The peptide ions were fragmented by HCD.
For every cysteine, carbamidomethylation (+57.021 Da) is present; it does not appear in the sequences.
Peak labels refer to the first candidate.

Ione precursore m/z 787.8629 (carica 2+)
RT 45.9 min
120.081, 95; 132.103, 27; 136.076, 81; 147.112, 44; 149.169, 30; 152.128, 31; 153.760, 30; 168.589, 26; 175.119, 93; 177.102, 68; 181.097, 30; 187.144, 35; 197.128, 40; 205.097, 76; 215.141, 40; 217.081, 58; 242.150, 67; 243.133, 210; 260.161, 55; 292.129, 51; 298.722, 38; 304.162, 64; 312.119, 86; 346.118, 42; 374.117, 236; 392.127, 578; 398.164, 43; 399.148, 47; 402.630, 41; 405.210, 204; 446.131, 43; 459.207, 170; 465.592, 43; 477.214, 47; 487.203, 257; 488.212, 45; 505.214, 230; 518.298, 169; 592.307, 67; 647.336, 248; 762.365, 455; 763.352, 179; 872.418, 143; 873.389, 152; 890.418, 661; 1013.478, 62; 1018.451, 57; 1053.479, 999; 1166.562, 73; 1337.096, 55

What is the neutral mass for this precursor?
1573.711 Da, which is the difference m/z − 1.00728 multiplied by 2.

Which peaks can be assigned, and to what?
120.08 (imm F) | 136.08 (imm Y) | 175.12 (y1) | 187.14 (internal TL-CO) | 197.13 (internal TL-H2O) | 215.14 (internal TL) | 243.13 (internal EI) | 292.13 (internal YQ) | 304.16 (y2) | 405.21 (y3) | 459.21 (internal DEIT) | 518.30 (y4) | 647.34 (y5) | 762.37 (y6) | 872.42 (y7-H2O) | 873.39 (y7-NH3) | 890.42 (y7) | 1053.48 (y8) | 1166.56 (y9)

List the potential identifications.
CFTLYQDEITER (very high)

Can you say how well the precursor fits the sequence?
Theoretical m/z = 787.8614, thus error = +1.9 ppm.

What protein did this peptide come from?
Autophagy protein 5 (ATG5, Q9H1Y0), residues 19 to 30.

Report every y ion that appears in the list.
y1, y2, y3, y4, y5, y6, y7, y8 and y9.

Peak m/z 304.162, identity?
Peak at m/z 304.162, assigned y2: the last 2 residues (ER), charge 1+.